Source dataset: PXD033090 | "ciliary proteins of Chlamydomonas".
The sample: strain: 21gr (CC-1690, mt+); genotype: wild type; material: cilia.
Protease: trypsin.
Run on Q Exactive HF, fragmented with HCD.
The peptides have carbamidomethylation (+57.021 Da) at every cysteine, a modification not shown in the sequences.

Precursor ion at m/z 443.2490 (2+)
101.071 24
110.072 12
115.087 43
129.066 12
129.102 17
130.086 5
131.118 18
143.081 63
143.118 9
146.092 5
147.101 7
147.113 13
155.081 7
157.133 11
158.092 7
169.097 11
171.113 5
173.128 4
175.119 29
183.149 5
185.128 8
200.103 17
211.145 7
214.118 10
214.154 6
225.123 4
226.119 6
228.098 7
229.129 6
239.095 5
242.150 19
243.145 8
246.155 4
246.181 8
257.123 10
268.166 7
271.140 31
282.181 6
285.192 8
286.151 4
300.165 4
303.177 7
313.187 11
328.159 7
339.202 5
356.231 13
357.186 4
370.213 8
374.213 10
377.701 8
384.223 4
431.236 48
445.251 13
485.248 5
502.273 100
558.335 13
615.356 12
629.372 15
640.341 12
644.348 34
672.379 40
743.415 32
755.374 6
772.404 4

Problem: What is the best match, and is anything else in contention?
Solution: AAAGIAGAGAR, probability 0.90

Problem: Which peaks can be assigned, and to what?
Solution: 101.071 = int AG-CO, 115.087 = a2, 129.066 = int AG, 143.081 = b2, 143.118 = int GI-CO, 157.133 = int IA-CO, 158.092 = y1-NH3, 171.113 = int GI, 175.119 = y1, 185.128 = int IA, 200.103 = int AAG, 214.118 = b3, 229.129 = y2-NH3, 242.150 = int AGI, 243.145 = a4, 246.155 = y2, 257.123 = int AGAG, 271.140 = b4, 286.151 = y3-NH3, 303.177 = y3, 313.187 = int AAGI, 356.231 = a5, 357.186 = y4-NH3, 374.213 = y4, 384.223 = b5, 431.236 = y5, 485.248 = y6-NH3, 502.273 = y6, 615.356 = y7, 640.341 = b9, 672.379 = y8, 743.415 = y9

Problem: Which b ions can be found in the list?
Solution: b2, b3, b4, b5 and b9.

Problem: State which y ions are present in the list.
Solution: y1, y2, y3, y4, y5, y6, y7, y8 and y9.